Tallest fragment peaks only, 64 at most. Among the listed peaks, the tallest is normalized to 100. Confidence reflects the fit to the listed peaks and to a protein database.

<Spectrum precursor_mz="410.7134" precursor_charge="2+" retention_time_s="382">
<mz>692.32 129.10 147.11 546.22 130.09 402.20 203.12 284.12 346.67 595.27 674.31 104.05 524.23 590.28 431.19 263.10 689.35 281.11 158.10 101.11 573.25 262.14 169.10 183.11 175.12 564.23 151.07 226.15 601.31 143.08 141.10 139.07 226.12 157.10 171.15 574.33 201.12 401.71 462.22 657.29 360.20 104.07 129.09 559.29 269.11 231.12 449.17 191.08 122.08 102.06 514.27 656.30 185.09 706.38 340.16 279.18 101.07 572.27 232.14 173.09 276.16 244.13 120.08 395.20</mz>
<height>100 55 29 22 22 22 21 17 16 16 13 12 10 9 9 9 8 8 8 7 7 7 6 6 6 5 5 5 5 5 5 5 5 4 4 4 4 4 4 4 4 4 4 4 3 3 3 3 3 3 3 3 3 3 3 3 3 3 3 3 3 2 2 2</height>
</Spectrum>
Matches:
* KPADFDK, probability 99%
Mods: none | Calculated monoisotopic mass: 819.4127 Da | Precursor error: -0.5 ppm | Share of listed intensity explained: 66% | Cleavages seen: 5 of 6 | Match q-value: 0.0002 | From protein: Chlorophyll a-b binding protein, chloroplastic (AXG93_3036s1330, A0A176WA68) | Observed mass: 819.412 Da
Matched peaks:
- a1, 101.11
- imm(F), 120.08
- y1-H2O, 129.10
- y1-NH3, 130.09
- internal PA-CO, 141.10
- y1, 147.11
- internal PA, 169.10
- b2, 226.15
- y2-H2O, 244.13
- y2, 262.14
- b3-H2O, 279.18
- internal PAD, 284.12
- y6(2+), 346.67
- precursor-H2O(2+), 401.71
- precursor-NH3(2+), 402.20
- internal PADF, 431.19
- internal ADFD, 449.17
- y4, 524.23
- internal PADFD, 546.22
- b5, 559.29
- y5, 595.27
- b6-H2O, 656.30
- b6-NH3, 657.29
- b6, 674.31
- y6, 692.32

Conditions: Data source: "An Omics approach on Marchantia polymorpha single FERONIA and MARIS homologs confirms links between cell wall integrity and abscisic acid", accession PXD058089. Derived from Marchantia polymorpha. Conditions of this sample: run type: fraction series; material: thallus with rhizoids; pooled conditions: Tak-1, Tak-2, Mpfer-1, Mpmri-1; extract: strong cation exchange fractionation; fraction: SCX fraction 6. Digestion enzyme: trypsin. For these measurements the instrument was Q Exactive Plus and fragmentation was done by HCD.